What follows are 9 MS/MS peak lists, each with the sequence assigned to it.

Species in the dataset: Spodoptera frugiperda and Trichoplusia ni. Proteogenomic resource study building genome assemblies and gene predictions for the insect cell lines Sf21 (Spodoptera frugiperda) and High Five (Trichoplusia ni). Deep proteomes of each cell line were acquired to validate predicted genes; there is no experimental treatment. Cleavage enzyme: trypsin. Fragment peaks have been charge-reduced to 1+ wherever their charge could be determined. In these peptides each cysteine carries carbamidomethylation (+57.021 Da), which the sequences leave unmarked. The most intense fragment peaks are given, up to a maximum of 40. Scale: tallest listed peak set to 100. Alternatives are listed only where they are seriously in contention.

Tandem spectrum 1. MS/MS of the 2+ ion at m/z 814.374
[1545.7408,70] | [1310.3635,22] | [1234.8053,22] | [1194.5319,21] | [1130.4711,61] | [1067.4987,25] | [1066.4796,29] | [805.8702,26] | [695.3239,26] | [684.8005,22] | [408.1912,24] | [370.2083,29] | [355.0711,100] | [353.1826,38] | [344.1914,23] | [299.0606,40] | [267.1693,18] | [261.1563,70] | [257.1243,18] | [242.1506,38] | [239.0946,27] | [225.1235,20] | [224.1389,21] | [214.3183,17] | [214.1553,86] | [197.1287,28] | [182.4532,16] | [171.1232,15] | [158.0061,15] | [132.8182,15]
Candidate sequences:
* QLQQGSSGM(ox)SSLM(ox)GGK	90%
PTMs: oxidation on M9 and oxidation on M13
Measured neutral mass: 1626.733 Da
Order not fixed by the main ion series: Q1-L2, G5-L12, G14-K16
Fragment annotation: 214.16 a2, 224.14 b2-18, 225.12 b2-17, 242.15 b2, 257.12 int. QQ, 261.16 y3, 344.19 y4-64, 353.18 b3-17, 370.21 b3, 408.19 y4, 684.80 y14-18^2+, 805.87 precursor-17^2+, 1066.48 y12-64, 1130.47 y12

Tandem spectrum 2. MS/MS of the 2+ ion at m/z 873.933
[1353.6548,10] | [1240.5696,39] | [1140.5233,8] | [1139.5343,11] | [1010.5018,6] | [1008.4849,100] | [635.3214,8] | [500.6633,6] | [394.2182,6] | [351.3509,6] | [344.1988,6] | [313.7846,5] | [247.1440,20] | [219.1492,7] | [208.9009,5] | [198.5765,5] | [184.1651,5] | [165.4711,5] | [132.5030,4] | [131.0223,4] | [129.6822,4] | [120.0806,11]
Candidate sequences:
* VFFLTMPFESIMER	90%
PTMs: none
Measured neutral mass: 1745.851 Da
Order not fixed by the main ion series: V1-F2, P7-E9, S10-R14
Fragment annotation: 120.08 imm(F), 219.15 a2, 247.14 b2, 394.22 b3, 635.32 y5, 1008.48 y8, 1139.53 y9, 1240.57 y10, 1353.65 y11

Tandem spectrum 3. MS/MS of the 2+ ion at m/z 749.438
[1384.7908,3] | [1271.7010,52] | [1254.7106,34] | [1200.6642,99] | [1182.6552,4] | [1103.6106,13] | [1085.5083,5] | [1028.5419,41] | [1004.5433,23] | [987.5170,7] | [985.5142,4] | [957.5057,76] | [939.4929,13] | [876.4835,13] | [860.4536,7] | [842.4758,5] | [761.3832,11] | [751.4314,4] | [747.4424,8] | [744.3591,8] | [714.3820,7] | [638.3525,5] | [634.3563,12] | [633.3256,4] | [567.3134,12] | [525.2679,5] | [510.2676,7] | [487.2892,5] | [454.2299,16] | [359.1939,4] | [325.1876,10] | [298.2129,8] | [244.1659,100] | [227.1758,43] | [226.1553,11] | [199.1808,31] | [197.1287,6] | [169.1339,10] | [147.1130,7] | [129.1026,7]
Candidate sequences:
* LLAPVQEIFKDPK	99%
PTMs: none
Measured neutral mass: 1496.861 Da
Order not fixed by the main ion series: none
Fragment annotation: 129.10 y1-18, 147.11 y1, 169.13 int. PV-28, 197.13 int. PV, 199.18 a2, 226.16 y2-18, 227.18 b2, 244.17 y2, 298.21 b3, 325.19 int. PVQ, 359.19 y3, 454.23 int. PVQE, 487.29 y4, 567.31 int. PVQEI, 634.36 y5, 714.38 int. PVQEIF, 747.44 y6, 751.43 b7, 876.48 y7, 987.52 y8-17, 1004.54 y8, 1103.61 y9, 1182.66 y10-18, 1200.66 y10, 1254.71 b11, 1271.70 y11, 1384.79 y12

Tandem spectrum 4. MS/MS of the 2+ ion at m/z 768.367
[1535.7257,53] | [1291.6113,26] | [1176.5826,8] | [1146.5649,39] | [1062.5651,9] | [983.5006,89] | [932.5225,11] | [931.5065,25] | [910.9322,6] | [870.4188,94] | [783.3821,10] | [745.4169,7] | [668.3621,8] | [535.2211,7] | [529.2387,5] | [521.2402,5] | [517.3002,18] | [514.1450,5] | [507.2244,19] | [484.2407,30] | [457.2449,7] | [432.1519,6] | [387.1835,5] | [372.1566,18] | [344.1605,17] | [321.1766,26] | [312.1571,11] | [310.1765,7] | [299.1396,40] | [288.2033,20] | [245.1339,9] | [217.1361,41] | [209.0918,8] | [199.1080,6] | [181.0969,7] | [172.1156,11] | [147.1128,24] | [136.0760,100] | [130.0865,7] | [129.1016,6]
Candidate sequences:
* EPYYLSDALYSSK	99%
PTMs: none
Measured neutral mass: 1534.719 Da
Order not fixed by the main ion series: E1-Y3, A8-L9
Fragment annotation: 129.10 y1-18, 130.09 y1-17, 136.08 imm(Y), 147.11 y1, 199.11 a2, 209.09 b2-18, 321.18 y3, 372.16 b3-18, 484.24 y4, 535.22 b4-18, 668.36 y6, 783.38 y7, 870.42 y8, 983.50 y9, 1146.56 y10, 1291.61 y11-18, 1535.73 precursor

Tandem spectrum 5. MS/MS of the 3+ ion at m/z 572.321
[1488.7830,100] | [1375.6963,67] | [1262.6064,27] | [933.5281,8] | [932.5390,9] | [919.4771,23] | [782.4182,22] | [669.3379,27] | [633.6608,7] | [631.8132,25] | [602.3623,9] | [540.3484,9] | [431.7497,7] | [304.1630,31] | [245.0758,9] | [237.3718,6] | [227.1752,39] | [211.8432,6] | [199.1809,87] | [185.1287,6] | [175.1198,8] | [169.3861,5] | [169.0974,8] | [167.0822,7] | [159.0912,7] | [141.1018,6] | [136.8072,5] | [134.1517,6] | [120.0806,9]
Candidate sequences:
* LIIIDEVHLLHDER	99%
PTMs: none
Measured neutral mass: 1713.941 Da
Order not fixed by the main ion series: D5-V7, L10-D12
Fragment annotation: 175.12 y1, 199.18 a2, 227.18 b2, 245.08 int. DE, 304.16 y2, 631.81 y10^2+, 669.34 y5, 782.42 y6, 919.48 y7, 933.53 b8, 1262.61 y10, 1375.70 y11, 1488.78 y12

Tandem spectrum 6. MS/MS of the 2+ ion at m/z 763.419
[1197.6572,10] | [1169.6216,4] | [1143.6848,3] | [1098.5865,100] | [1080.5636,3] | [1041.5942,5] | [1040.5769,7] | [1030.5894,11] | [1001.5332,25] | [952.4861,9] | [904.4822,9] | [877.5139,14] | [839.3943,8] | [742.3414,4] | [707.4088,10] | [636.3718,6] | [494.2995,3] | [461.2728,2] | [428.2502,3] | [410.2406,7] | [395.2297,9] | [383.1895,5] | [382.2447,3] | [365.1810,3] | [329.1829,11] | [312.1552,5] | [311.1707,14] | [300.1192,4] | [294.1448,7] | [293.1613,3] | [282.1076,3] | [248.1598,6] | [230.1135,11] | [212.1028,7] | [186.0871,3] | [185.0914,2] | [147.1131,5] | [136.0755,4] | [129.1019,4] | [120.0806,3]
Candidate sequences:
* QTVVPPPMSSLEIK	90%
PTMs: none
Measured neutral mass: 1524.823 Da
Order not fixed by the main ion series: Q1-T2, P7-I13
Fragment annotation: 129.10 y1-18, 147.11 y1, 212.10 b2-18, 230.11 b2, 311.17 b3-18, 312.16 b3-17, 329.18 b3, 410.24 b4-18, 428.25 b4, 904.48 y8, 1001.53 y9, 1098.59 y10, 1197.66 y11

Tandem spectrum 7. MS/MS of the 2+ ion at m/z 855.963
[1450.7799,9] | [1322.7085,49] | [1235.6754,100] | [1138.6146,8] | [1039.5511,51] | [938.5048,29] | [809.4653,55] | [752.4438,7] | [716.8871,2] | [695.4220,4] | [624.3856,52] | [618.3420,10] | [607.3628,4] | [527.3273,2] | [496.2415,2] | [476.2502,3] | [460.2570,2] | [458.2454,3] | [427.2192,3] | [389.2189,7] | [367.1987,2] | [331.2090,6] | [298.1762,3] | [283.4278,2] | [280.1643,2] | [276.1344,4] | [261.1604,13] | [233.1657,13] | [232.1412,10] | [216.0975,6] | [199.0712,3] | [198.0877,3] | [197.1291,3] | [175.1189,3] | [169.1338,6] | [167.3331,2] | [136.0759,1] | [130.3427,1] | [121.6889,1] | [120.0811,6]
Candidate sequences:
* LFQSPVTEGGAPPVVGR	99%
PTMs: none
Measured neutral mass: 1709.911 Da
Order not fixed by the main ion series: L1-F2, P13-V14
Fragment annotation: 120.08 imm(F), 169.13 int. PV-28, 175.12 y1, 197.13 int. PV, 198.09 int. QS-18, 216.10 int. QS, 232.14 y2, 233.17 a2, 261.16 b2, 276.13 int. FQ, 280.16 int. PVT-18, 298.18 int. PVT, 331.21 y3, 389.22 b3, 427.22 int. PVTE, 458.25 b4-18, 476.25 b4, 527.33 y5, 607.36 y6-17, 618.34 y13^2+, 624.39 y6, 695.42 y7, 716.89 y15-18^2+, 752.44 y8, 809.47 y9, 938.50 y10, 1039.55 y11, 1138.61 y12, 1235.68 y13, 1322.71 y14, 1450.78 y15

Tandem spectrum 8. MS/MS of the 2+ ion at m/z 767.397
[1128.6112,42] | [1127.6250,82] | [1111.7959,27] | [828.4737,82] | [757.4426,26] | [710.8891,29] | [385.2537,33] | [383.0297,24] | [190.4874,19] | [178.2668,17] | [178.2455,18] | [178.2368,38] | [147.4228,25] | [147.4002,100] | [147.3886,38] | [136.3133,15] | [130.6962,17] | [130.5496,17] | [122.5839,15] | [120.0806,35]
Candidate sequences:
* AGFMGEIASVWPIR	85%
* AGFMGEIASVWPLR	5%
I/L variants: identical fragment masses.
PTMs: none
Measured neutral mass: 1532.779 Da
Order not fixed by the main ion series: A1-M4, G5-I7, S9-W11, P12-R14
Fragment annotation for the first candidate: 120.08 imm(F), 385.25 y3, 757.44 y6, 828.47 y7, 1127.63 y10

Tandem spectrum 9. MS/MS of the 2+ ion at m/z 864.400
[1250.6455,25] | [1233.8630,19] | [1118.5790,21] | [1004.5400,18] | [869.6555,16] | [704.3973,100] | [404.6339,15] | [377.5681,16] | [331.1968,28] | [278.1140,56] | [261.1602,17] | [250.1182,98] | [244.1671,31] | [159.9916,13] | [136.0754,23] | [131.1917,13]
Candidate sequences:
* NYSNMDEGLPYLSPK	90%
PTMs: none
Measured neutral mass: 1726.785 Da
Order not fixed by the main ion series: N1-Y2, S3-M5, D6-L9, P10-L12, P14-K15
Fragment annotation: 136.08 imm(Y), 244.17 y2, 250.12 a2, 278.11 b2, 331.20 y3, 704.40 y6, 1118.58 y10